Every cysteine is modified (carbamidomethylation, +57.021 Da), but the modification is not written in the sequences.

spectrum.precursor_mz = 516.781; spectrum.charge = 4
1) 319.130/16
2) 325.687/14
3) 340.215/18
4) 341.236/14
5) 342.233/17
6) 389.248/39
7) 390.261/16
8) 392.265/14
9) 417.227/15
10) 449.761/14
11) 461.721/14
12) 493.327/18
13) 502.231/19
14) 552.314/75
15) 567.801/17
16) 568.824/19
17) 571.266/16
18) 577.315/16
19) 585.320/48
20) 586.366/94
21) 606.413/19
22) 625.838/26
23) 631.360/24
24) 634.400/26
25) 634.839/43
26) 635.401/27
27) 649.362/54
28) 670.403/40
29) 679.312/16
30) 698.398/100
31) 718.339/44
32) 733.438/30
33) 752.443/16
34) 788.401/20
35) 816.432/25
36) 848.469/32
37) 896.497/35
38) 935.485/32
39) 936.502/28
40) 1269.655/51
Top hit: ALRPM[Oxidation]LPTKEDFPYTIR
Est. probability: 99%
PTMs: oxidation on M5 | Elemental formula: C94H150N24O26S | Calculated monoisotopic mass: 2063.0874 Da | Matched intensity: 57% | Bond coverage: 10 of 16 | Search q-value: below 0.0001 | Source protein: Polyribonucleotide nucleotidyltransferase (pnp, B8GWZ0) | Species: Caulobacter vibrioides | Residues the ladder does not order: A1-R3, P4-M5, K9-E10, T15-R17
What each peak is:
1) 319.130/16 (?)
2) 325.687/14 (?)
3) 340.215/18 (?)
4) 341.236/14 (b3)
5) 342.233/17 (?)
6) 389.248/39 (y3)
7) 390.261/16 (?)
8) 392.265/14 (?)
9) 417.227/15 (?)
10) 449.761/14 (?)
11) 461.721/14 (?)
12) 493.327/18 (?)
13) 502.231/19 (?)
14) 552.314/75 (y4)
15) 567.801/17 (?)
16) 568.824/19 (?)
17) 571.266/16 (internal PTKED)
18) 577.315/16 (b10++)
19) 585.320/48 (b5)
20) 586.366/94 (?)
21) 606.413/19 (?)
22) 625.838/26 (b11-H2O++)
23) 631.360/24 (y5-H2O)
24) 634.400/26 (b6-CH4SO)
25) 634.839/43 (b11++)
26) 635.401/27 (?)
27) 649.362/54 (y5)
28) 670.403/40 (a6)
29) 679.312/16 (?)
30) 698.398/100 (b6)
31) 718.339/44 (internal PTKEDF)
32) 733.438/30 (?)
33) 752.443/16 (?)
34) 788.401/20 (?)
35) 816.432/25 (?)
36) 848.469/32 (?)
37) 896.497/35 (b8)
38) 935.485/32 (?)
39) 936.502/28 (b16-H2O++)
40) 1269.655/51 (y10)

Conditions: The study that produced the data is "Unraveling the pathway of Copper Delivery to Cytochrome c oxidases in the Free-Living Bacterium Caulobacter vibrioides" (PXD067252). The specimen is from Caulobacter vibrioides NA1000. Recorded for this sample: strain: NA1000; material: whole cells. enzyme=trypsin. Measured on timsTOF Pro.